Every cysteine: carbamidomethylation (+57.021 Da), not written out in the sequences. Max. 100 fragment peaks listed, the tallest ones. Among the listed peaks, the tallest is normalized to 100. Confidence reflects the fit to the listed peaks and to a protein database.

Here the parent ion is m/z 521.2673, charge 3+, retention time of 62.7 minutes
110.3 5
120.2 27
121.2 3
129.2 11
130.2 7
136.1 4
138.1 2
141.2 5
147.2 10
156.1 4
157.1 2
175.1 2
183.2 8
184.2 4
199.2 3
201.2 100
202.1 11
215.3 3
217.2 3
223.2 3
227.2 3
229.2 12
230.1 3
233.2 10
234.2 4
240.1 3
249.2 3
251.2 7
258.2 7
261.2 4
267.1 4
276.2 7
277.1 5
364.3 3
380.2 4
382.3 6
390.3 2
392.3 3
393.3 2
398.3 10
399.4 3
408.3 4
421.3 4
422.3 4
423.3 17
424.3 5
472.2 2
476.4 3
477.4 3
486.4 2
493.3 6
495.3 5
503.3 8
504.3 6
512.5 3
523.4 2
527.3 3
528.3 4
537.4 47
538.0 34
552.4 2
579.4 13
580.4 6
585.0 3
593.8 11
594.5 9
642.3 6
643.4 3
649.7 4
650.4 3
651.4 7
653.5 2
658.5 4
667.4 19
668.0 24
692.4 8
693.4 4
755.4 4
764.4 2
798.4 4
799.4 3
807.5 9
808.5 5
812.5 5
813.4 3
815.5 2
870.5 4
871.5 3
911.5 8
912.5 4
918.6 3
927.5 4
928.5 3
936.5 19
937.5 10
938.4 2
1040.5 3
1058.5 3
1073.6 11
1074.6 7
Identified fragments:
y_1: 147.2
y_2: 276.2
y_3: 423.3
y_5: 579.4
y_6: 692.4
y_7: 807.5
y_8: 936.5
y_9: 1073.6
y_9 2+: 537.4
y_10 2+: 593.8
y_11 2+: 667.4
b_2: 229.2
b_6: 755.4
b_7: 870.5
b_9: 1040.5
y_1-H2O: 129.2
y_2-H2O: 258.2
a_2: 201.2
Imm-F: 120.2
y_3 isotope: 424.3
y_5 isotope: 580.4
y_6 isotope: 693.4
y_7 isotope: 808.5
b_7 isotope: 871.5
y_8 isotope: 937.5
y_9 isotope: 1074.6
Peptide call: DLFLHEDLGVFEK
ID confidence: confident, 99%
Formula: C73H108N16O22
Theoretical neutral mass: 1560.7824 Da
Precursor mass error: -1.5 ppm
Matched intensity: 52%
Bonds covered: 11 of 12
Source protein: Alpha-galactosidase (A0A913XI53)
Residues: 375-387
Organism: Exaiptasia diaphana
Observed mass: 1560.780 Da

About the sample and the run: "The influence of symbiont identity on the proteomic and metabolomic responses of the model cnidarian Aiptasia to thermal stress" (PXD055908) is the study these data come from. This sample is of Exaiptasia diaphana origin. Protein digestion was performed with trypsin. Tandem mass spectra were obtained on Orbitrap Fusion Lumos by means of HCD fragmentation. Fragment m/z values are accurate only to about 0.5.